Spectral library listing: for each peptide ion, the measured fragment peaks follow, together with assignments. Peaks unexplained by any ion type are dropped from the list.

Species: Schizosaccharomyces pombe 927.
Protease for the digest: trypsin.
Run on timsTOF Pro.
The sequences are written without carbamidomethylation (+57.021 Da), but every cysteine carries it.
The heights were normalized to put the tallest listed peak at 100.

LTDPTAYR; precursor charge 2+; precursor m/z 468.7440
304.164 4 y5^2
409.217 6 y3
510.267 18 y4
607.320 100 y5
704.330 5 y6-H2O
722.343 9 y6
823.396 15 y7
Probability: 99%

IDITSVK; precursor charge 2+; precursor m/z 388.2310
229.119 7 b2
246.179 10 y2
315.204 6 y3-H2O
333.215 42 y3
417.200 19 int. DITS
434.258 59 y4
547.345 63 y5
644.359 14 y6-H2O
645.351 11 y6-NH3
662.372 100 y6
Probability: 85%
Alternative assignments: LDLTSVK [10%]

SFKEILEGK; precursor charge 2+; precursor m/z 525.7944
207.113 12 a2
215.140 5 int. EI-CO
243.132 7 int. EI
315.164 19 y3-H2O
333.175 14 y3
356.218 6 int. EIL
371.228 8 int. KEI
446.260 34 y4
473.773 5 y8-NH3^2
474.234 12 b4-H2O
492.245 39 b4
559.346 34 y5
605.332 24 b5
670.378 21 y6-H2O
688.388 100 y6
798.473 11 y7-H2O
799.462 14 y7-NH3
816.483 87 y7
847.460 7 b7
963.546 16 y8
Probability: 99%

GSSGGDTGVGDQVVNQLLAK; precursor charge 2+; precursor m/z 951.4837
331.237 4 y3
444.319 10 y4
461.164 8 b6
544.204 7 b7-H2O
562.211 13 b7
572.378 5 y5
601.217 9 b8-H2O
619.234 11 b8
686.419 22 y6
690.308 10 a9
700.292 22 b9-H2O
718.301 18 b9
785.491 23 y7
870.953 3 y18-NH3^2
872.341 4 b11-H2O
884.560 7 y8
890.354 6 b11
1018.408 4 b12
1184.662 27 y11
1901.959 100 parent
Probability: 99%

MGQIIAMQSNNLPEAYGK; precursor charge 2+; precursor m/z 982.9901
317.126 21 b3
402.216 9 a4
430.212 49 b4
438.235 17 y4
515.300 10 a5
543.297 33 b5
614.335 24 b6
664.331 100 y6
728.352 10 b7-NH3
777.423 10 y7
873.434 9 b8
1220.589 9 y11
1964.954 62 parent
Probability: 99%